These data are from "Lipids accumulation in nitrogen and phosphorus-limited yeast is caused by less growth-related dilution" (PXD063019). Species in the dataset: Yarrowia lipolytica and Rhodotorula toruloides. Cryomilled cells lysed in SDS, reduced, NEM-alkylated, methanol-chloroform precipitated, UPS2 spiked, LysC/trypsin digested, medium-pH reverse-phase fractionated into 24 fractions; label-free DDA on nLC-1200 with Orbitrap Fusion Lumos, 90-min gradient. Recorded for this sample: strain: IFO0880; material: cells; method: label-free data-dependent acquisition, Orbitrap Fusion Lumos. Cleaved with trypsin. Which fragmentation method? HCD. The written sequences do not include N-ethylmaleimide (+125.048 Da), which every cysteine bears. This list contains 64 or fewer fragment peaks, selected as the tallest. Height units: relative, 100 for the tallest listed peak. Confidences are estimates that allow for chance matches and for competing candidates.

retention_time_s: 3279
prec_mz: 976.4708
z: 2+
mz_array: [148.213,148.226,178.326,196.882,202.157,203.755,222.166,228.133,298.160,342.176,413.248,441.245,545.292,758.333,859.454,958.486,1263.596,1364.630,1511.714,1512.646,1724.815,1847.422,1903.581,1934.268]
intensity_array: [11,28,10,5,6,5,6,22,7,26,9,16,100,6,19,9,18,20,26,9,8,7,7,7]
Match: VQNVFTGEW[+31.9898]NTVPETAK
Confidence: 0.40
Lower-ranked matches: none
Peak identities: 545.29: y5 | 859.45: y8 | 1263.60: y11 | 1364.63: y12 | 1511.71: y13 | 1724.82: y15 | 228.13: b2 | 342.18: b3 | 441.25: b4 | 413.25: a4